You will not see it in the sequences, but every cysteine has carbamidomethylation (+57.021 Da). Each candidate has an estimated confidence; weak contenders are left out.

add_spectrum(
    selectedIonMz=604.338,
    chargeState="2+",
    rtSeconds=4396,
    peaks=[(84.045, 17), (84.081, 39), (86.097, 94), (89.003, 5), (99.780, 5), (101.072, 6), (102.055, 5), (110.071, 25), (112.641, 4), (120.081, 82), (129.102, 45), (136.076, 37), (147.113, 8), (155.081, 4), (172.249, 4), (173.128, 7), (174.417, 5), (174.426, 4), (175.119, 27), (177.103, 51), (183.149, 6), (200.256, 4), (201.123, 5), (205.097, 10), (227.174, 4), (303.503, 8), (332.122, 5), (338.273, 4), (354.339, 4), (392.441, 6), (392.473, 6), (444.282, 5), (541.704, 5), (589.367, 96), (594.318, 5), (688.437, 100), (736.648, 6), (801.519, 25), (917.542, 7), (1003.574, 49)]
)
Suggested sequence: GFSDLVSTLIR
Chance of being right: 99%
Modified residues: none | Chemical formula: C54H90N14O17 | Matched intensity: 65% | Backbone bonds with an ion: 5 of 10 | Protein match: Acyl-CoA-binding domain-containing protein 6 (A0A5K4FBL1) | Location: 168-178 | Precursor neutral mass: 1206.661 Da
Annotated peaks: 86.097 [imm(L/I)], 120.081 [imm(F)], 175.119 [y1+], 177.103 [a2+], 205.097 [b2+], 227.174 [LI internal], 589.367 [y5+], 688.437 [y6+], 801.519 [y7+], 1003.574 [y9+]

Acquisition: This sample is of Schistosoma mansoni origin. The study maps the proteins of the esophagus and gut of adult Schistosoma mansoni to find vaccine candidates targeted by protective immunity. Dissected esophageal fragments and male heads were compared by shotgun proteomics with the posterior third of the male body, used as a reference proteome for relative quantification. Experimental condition: material: esophageal fragment; time: adult, 45 days after mouse infection. The digestion used trypsin.